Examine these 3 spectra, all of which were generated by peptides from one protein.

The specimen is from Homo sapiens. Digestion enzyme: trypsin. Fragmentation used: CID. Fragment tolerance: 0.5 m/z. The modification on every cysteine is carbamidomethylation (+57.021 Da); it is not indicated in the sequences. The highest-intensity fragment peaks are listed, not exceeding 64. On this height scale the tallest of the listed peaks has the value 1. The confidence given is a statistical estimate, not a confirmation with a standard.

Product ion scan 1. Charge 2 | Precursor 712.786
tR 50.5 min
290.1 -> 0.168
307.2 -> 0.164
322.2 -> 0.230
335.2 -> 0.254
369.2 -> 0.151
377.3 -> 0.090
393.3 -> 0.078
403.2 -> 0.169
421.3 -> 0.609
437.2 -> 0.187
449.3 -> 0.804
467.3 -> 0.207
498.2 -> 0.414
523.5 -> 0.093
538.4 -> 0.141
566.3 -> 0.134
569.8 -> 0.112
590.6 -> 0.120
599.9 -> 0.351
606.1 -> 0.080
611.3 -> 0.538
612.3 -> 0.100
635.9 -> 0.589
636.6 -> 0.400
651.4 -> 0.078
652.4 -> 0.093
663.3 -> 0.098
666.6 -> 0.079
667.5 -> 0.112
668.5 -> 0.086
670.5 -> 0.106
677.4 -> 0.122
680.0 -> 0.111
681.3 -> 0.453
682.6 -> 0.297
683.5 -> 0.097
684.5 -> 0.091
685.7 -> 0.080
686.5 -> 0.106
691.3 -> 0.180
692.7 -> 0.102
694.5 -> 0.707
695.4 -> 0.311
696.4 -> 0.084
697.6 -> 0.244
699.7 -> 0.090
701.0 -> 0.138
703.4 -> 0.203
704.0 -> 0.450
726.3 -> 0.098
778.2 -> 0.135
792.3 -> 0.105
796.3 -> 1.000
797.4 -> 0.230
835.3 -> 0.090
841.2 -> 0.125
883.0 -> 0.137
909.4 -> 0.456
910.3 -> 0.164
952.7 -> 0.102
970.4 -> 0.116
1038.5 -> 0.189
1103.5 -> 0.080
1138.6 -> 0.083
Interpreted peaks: 322.2: y2; 437.2: y3; 566.3: y4; 681.3: y5; 796.3: y6; 909.4: y7; 1038.5: y8; 599.9: y9 2+; 1103.5: b9; 663.3: y5-H2O; 369.2: b3-H2O; 498.2: b4-H2O; 611.3: b5-H2O; 726.3: b6-H2O; 841.2: b7-H2O; 970.4: b8-H2O; 704.0: precursor-H2O 2+; 612.3: b5-H2O 13C; 797.4: y6 13C; 910.3: y7 13C
What it could be:
  EPCELDDEDFR: very high

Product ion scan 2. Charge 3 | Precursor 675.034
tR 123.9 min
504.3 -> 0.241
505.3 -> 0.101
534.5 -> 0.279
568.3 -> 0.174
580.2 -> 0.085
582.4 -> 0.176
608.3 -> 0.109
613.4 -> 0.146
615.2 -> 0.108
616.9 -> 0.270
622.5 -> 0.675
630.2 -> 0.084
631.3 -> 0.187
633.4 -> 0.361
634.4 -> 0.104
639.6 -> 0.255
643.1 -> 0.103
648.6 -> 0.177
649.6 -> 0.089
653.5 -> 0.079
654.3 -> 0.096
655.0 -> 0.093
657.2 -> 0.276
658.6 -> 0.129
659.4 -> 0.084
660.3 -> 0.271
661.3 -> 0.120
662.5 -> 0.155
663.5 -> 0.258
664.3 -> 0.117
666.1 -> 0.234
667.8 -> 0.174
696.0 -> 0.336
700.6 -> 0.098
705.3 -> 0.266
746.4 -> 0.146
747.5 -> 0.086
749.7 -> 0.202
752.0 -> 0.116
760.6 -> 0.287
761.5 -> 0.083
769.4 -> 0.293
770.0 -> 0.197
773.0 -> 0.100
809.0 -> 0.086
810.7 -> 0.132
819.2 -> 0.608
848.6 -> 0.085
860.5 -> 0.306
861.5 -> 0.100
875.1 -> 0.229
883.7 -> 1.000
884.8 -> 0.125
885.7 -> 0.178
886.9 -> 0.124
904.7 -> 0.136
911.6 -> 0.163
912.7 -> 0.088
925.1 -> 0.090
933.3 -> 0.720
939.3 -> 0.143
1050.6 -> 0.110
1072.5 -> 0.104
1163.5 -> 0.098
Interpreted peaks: 504.3: y4; 633.4: y5; 746.4: y6; 860.5: y7; 580.2: y11 2+; 648.6: y12 2+; 769.4: y14 2+; 819.2: y15 2+; 883.7: y16 2+; 933.3: y17 2+; 622.5: y17 3+; 615.2: b6; 1050.6: b11; 1163.5: b12; 582.4: b12 2+; 696.0: b14 2+; 809.0: b16 2+; 939.3: b18 2+; 639.6: b13 2+ or y12-H2O 2+; 760.6: b15 2+ or y14-H2O 2+; 505.3: y4 13C; 634.4: y5 13C; 747.5: y6 13C; 861.5: y7 13C
What it could be:
  SAVEVEIHAGGLNLEPFLK: very high

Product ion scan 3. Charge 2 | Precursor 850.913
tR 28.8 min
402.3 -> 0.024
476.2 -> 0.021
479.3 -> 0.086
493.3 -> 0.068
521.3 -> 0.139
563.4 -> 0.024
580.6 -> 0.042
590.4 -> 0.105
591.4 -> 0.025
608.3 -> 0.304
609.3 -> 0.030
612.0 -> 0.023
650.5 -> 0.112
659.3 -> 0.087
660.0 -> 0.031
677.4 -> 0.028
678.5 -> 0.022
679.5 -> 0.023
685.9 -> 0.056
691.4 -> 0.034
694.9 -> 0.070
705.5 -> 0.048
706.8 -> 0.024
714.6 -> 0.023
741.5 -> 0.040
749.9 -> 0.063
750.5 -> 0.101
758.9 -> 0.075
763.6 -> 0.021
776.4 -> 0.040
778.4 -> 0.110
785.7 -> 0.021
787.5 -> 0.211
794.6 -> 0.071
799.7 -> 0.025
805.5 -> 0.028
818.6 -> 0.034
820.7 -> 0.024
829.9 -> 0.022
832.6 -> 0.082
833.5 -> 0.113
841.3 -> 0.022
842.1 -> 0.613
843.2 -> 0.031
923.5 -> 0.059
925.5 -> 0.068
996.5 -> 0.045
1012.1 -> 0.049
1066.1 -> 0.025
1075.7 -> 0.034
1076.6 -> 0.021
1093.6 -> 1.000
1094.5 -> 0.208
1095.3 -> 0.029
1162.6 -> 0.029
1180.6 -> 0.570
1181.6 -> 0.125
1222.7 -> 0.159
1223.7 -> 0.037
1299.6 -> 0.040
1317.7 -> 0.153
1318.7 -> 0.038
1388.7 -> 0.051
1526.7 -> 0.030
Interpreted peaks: 402.3: y3; 691.4: y5; 778.4: y6; 925.5: y7; 996.5: y8; 1093.6: y9; 1180.6: y10; 1317.7: y11; 659.3: y11 2+; 1388.7: y12; 694.9: y12 2+; 758.9: y13 2+; 794.6: y14 2+; 521.3: b5; 608.3: b6; 705.5: b7; 776.4: b8; 923.5: b9; 1526.7: b14; 1162.6: y10-H2O; 590.4: b6-H2O; 493.3: a5; 677.4: a7; 650.5: b12 2+ or y11-H2O 2+; 842.1: precursor-H2O 2+; 609.3: b6 13C; 1094.5: y9 13C; 1181.6: y10 13C; 1318.7: y11 13C
What it could be:
  IAQAHSPAFSCEQVR: very high

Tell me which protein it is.
Monocyte differentiation antigen CD14 (CD14, P08571).

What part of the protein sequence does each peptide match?
EPCELDDEDFR (23-33), SAVEVEIHAGGLNLEPFLK (53-71), IAQAHSPAFSCEQVR (177-191).

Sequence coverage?
45 of 375 residues, which is 12%.